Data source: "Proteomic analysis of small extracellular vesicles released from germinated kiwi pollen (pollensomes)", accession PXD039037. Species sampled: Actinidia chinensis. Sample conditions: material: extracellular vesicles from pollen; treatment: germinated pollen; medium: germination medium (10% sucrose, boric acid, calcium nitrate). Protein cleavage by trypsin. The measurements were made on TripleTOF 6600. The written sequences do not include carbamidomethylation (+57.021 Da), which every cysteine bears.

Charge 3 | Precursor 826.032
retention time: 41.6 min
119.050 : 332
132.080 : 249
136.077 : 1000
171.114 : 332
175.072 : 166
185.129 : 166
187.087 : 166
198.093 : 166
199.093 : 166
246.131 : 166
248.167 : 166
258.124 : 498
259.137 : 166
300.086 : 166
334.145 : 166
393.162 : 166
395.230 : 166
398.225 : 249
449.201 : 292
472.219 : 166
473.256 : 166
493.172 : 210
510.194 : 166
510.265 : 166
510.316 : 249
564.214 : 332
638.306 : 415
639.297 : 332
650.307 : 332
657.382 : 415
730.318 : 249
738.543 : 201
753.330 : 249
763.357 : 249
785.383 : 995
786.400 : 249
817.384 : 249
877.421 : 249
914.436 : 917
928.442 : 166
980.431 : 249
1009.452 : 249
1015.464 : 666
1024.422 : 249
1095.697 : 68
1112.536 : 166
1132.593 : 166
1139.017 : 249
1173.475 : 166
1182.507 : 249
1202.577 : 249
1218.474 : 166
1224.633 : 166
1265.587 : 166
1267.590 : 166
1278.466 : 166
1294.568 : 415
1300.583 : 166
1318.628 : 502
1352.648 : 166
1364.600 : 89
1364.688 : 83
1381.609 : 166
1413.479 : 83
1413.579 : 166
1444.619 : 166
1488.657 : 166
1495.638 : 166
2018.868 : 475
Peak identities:
Y immonium: 136.08
y4-H2O++: 246.13
b2+: 258.12
y3+: 395.23
y7-NH3++: 449.20
y5+: 638.31
y6+: 785.38
y7+: 914.44
y8+: 1015.46
y12+: 1495.64
Best candidate: AWYQTMISDSDYTEFENFTK
Confidence: fairly high
Not ruled out: n/a
Modified residues: none
Share of listed intensity explained: 29%
Observed mass: 2475.074 Da
Residues whose order the peaks leave open: A1-W2, Y3-S8, D9-Y12, E16-N17, F18-K20